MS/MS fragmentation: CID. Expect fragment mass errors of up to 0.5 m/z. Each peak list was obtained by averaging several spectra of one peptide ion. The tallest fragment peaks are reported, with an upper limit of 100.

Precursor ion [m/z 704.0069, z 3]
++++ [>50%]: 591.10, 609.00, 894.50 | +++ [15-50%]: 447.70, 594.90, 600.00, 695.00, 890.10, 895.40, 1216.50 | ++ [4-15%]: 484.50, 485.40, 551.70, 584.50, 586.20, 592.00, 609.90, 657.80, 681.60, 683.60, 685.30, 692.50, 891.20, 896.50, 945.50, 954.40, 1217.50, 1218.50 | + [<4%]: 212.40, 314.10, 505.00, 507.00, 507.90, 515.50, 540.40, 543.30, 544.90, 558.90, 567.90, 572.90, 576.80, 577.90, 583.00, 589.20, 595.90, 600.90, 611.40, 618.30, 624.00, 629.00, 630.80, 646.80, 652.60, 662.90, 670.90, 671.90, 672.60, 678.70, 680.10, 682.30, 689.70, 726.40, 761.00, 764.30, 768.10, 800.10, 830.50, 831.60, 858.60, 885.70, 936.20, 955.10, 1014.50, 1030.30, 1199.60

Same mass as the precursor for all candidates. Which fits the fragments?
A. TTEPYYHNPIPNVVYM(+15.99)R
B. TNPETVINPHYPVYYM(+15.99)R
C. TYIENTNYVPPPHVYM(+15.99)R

Choose A, TTEPYYHNPIPNVVYM(+15.99)R. For the b and y ions, the match counts are 15 for A, 6 for B and 6 for C.

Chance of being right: 99%
Peak identities: 485.40 (y3) | 584.50 (y4) | 683.60 (y5) | 894.50 (y7) | 447.70 (y7++) | 678.70 (y11++) | 890.10 (y14++) | 1216.50 (b10) | 609.00 (b10++) | 600.00 (b10-H2O++) | 895.40 (y7 13C) | 1217.50 (b10 13C)